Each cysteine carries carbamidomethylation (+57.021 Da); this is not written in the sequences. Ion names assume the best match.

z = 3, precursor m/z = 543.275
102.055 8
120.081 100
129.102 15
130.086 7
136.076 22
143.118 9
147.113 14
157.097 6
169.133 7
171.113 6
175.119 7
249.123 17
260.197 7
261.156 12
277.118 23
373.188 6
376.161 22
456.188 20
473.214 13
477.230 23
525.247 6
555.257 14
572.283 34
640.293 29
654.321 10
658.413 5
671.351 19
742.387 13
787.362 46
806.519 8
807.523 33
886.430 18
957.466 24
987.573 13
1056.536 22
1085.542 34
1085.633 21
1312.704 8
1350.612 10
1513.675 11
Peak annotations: 147.113 (y1 +K) | 261.156 (y2 +N) | 477.230 (y4 +SE) | 640.293 (y5 +Y) | 787.362 (y6 +F) | 886.430 (y7 +V) | 957.466 (y8 +A) | 1056.536 (y9 +V) | 376.161 (b4) | 473.214 (b5 +P) | 572.283 (b6 +V) | 671.351 (b7 +V) | 742.387 (b8 +A) | 129.102 (y1-H2O) | 130.086 (y1-NH3) | 456.188 (b5-NH3) | 555.257 (b6-NH3) | 654.321 (b7-NH3) | 143.118 (int(VA-CO)) | 171.113 (int(VA)) | 102.055 (E immonium) | 120.081 (F immonium) | 136.076 (Y immonium)
Candidate sequences:
  FGGNPVVAVFYSENK (near certain, 99%)
PTMs: none
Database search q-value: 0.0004
Precursor neutral mass: 1626.803 Da

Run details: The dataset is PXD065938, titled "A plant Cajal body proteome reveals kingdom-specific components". Sample origin: Nicotiana benthamiana. The sample: material: leaf nuclear fractions and isolated Cajal bodies; extract: fluorescence-activated sorted nuclei and particles, crosslink reversed; method: label-free, Orbitrap Exploris 480, top20 HCD; pooled peak list. Peptides were generated by digestion with trypsin. The software merged each recognised isotope cluster into one peak at charge 1.